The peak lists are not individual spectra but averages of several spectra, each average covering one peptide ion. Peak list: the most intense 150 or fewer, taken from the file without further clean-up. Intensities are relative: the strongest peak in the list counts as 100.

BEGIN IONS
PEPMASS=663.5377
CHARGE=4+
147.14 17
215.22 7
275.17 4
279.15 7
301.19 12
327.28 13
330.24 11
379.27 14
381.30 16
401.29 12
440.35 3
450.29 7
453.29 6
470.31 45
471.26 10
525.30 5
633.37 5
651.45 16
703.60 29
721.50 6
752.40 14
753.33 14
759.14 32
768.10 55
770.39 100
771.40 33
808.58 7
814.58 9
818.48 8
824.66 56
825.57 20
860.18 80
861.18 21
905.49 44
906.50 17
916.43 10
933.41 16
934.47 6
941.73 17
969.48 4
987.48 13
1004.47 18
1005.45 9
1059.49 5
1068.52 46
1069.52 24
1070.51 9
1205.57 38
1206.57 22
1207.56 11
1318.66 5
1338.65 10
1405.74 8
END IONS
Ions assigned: b7 at 770.39; y14++ at 860.18; y13++ at 824.66; y12++ at 768.10; y8 at 1068.52; b4 at 470.31; y7 at 905.49; y9 at 1205.57; b7 iso1 at 771.40; y12-H2O++ at 759.14; y11++ or b18+++ at 703.60; y8 iso1 at 1069.52; y9 iso1 at 1206.57; b9 at 1004.47; y15++ at 941.73; y1 at 147.14; y7 iso1 at 906.50; b8 at 933.41; y3 at 381.30; b7-H2O at 752.40; b9-NH3 at 987.48; b4 iso1 at 471.26; b8-NH3 at 916.43; b9 iso1 at 1005.45; y6 at 818.48; y11 at 1405.74; b8 iso1 at 934.47; y7++ at 453.29; y10 at 1318.66
Plausible peptides:
- HATC(+57.02)ANDYAIESIHYSC(+57.02)NYAYK [firm, 99%]
Modified residues: carbamidomethylation on C4 and carbamidomethylation on C17
Formula: C115H163N31O38S2
Theoretical neutral mass: 2650.1217 Da
Bonds covered: 13 of 21
Stretches of unproven order: H1-C4, A5-D7, C17-Y19, A20-Y21

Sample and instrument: The sample derives from Zea mays. MS2 fragmentation method: HCD. Expect fragment mass errors of up to 0.5 m/z.